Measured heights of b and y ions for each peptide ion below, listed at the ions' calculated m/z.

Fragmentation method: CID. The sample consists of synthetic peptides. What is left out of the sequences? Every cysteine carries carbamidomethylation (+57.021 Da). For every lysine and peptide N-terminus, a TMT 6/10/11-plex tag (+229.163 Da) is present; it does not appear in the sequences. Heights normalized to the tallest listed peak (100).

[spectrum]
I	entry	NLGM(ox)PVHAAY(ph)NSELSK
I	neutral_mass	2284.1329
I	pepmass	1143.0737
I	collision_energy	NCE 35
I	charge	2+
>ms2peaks
x=344.213 | h=11 | label=b1,
x=376.276 | h=16 | label=y1,
x=457.297 | h=26 | label=b2,
x=463.308 | h=26 | label=y2,
x=514.319 | h=45 | label=b3,
x=576.392 | h=28 | label=y3,
x=646.310 | h=2 | label=y9(2+),
x=661.354 | h=73 | label=b4,
x=705.434 | h=9 | label=y4,
x=714.840 | h=5 | label=y10(2+),
x=747.344 | h=1 | label=b11(2+),
x=758.407 | h=12 | label=b5,
x=764.374 | h=3 | label=y11(2+),
x=790.860 | h=4 | label=b12(2+),
x=792.466 | h=25 | label=y5,
x=812.900 | h=11 | label=y12(2+),
x=855.381 | h=5 | label=b13(2+),
x=857.475 | h=60 | label=b6,
x=886.418 | h=4 | label=y13(2+),
x=906.509 | h=20 | label=y6,
x=911.923 | h=8 | label=b14(2+),
x=914.929 | h=15 | label=y14(2+),
x=955.439 | h=14 | label=b15(2+),
x=971.471 | h=17 | label=y15(2+),
x=994.534 | h=42 | label=b7,
x=1065.571 | h=85 | label=b8,
x=1149.539 | h=26 | label=y7,
x=1220.576 | h=44 | label=y8,
x=1291.613 | h=56 | label=y9,
x=1379.638 | h=15 | label=b10,
x=1428.672 | h=64 | label=y10,
x=1493.681 | h=7 | label=b11,
x=1527.741 | h=19 | label=y11,
x=1580.713 | h=3 | label=b12,
x=1624.793 | h=100 | label=y12,
x=1709.756 | h=15 | label=b13,
x=1771.829 | h=5 | label=y13,
x=1822.840 | h=14 | label=b14,
x=1828.850 | h=14 | label=y14,
x=1909.872 | h=16 | label=b15,
x=1941.934 | h=6 | label=y15

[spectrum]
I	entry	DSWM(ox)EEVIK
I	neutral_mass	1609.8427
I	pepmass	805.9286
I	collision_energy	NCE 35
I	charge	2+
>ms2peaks
x=345.197 | h=55 | label=b1,
x=359.239 | h=2 | label=y4(2+),
x=376.276 | h=88 | label=y1,
x=432.229 | h=26 | label=b2,
x=489.360 | h=65 | label=y2,
x=497.278 | h=1 | label=y6(2+),
x=588.428 | h=57 | label=y3,
x=590.318 | h=39 | label=y7(2+),
x=618.308 | h=33 | label=b3,
x=633.834 | h=1 | label=y8(2+),
x=717.471 | h=59 | label=y4,
x=765.344 | h=100 | label=b4,
x=846.513 | h=33 | label=y5,
x=894.386 | h=27 | label=b5,
x=993.549 | h=19 | label=y6,
x=1023.429 | h=38 | label=b6,
x=1122.497 | h=42 | label=b7,
x=1179.628 | h=11 | label=y7,
x=1235.582 | h=48 | label=b8,
x=1266.660 | h=34 | label=y8

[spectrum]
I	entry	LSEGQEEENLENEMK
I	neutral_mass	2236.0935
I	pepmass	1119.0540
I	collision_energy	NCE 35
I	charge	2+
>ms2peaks
x=343.254 | h=27 | label=b1,
x=376.276 | h=45 | label=y1,
x=430.286 | h=23 | label=b2,
x=507.316 | h=45 | label=y2,
x=559.329 | h=55 | label=b3,
x=616.350 | h=12 | label=b4,
x=618.311 | h=9 | label=y8(2+),
x=636.359 | h=30 | label=y3,
x=682.832 | h=4 | label=y9(2+),
x=744.409 | h=36 | label=b5,
x=747.353 | h=5 | label=y10(2+),
x=750.402 | h=100 | label=y4,
x=839.893 | h=4 | label=y12(2+),
x=873.452 | h=96 | label=b6,
x=879.444 | h=57 | label=y5,
x=904.414 | h=11 | label=y13(2+),
x=947.931 | h=9 | label=y14(2+),
x=992.528 | h=45 | label=y6,
x=1002.494 | h=79 | label=b7,
x=1106.571 | h=57 | label=y7,
x=1131.537 | h=39 | label=b8,
x=1235.614 | h=62 | label=y8,
x=1245.580 | h=39 | label=b9,
x=1358.664 | h=57 | label=b10,
x=1364.656 | h=79 | label=y9,
x=1487.706 | h=84 | label=b11,
x=1493.699 | h=43 | label=y10,
x=1601.749 | h=29 | label=b12,
x=1621.758 | h=4 | label=y11,
x=1678.779 | h=48 | label=y12,
x=1730.792 | h=46 | label=b13,
x=1807.822 | h=20 | label=y13,
x=1861.832 | h=23 | label=b14,
x=1894.854 | h=39 | label=y14